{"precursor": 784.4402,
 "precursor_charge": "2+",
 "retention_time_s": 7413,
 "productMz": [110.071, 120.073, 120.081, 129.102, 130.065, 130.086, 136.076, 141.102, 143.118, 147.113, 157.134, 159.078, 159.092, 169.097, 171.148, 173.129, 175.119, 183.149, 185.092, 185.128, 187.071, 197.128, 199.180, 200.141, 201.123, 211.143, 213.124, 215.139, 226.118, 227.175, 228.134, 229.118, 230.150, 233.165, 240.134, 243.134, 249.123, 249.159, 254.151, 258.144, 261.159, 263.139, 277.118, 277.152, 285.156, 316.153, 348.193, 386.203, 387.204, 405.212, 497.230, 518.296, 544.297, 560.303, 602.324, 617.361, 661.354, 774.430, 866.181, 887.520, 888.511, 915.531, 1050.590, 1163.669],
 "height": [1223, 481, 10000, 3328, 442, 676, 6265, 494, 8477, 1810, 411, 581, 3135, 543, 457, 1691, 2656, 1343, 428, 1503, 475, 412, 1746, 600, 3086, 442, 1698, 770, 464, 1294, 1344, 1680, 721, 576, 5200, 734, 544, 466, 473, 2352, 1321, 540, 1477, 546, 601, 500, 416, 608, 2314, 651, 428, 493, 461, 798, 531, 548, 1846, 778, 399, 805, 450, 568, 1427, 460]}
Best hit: (+57.02)-LSFLYLITGNLEK
Confidence: 0.65
Marked peaks:
- 120.081: immonium F
- 129.102: y1-H2O
- 130.086: y1-NH3
- 136.076: immonium Y
- 143.118: a1
- 147.113: y1
- 159.078: internal TG
- 197.128: internal IT-H2O
- 199.180: internal LI-CO
- 200.141: internal NL-CO
- 215.139: internal IT
- 227.175: internal LI
- 228.134: internal NL
- 230.150: a2
- 233.165: internal FL-CO
- 240.134: b2-H2O
- 243.134: internal LE
- 249.159: internal LY-CO
- 258.144: b2
- 261.159: internal FL
- 277.152: internal LY
- 285.156: internal GNL
- 348.193: internal SFL
- 386.203: internal ITGN
- 387.204: b3-H2O
- 405.212: b3
- 518.296: b4
- 560.303: y5
- 661.354: y6
- 774.430: y7
- 887.520: y8
- 1050.590: y9
- 1163.669: y10

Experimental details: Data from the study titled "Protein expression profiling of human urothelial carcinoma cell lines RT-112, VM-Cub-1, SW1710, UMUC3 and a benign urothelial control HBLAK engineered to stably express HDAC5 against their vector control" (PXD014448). Sampled organism(s): Homo sapiens. Recorded for this sample: strain: RT-112; material: cultured cells; genotype: HDAC5 overexpression (lentiviral); health: urothelial carcinoma; medium: DMEM GlutaMAX with 10% fetal calf serum. Peptides were generated by digestion with trypsin. For these measurements the instrument was Q Exactive and fragmentation was done by HCD.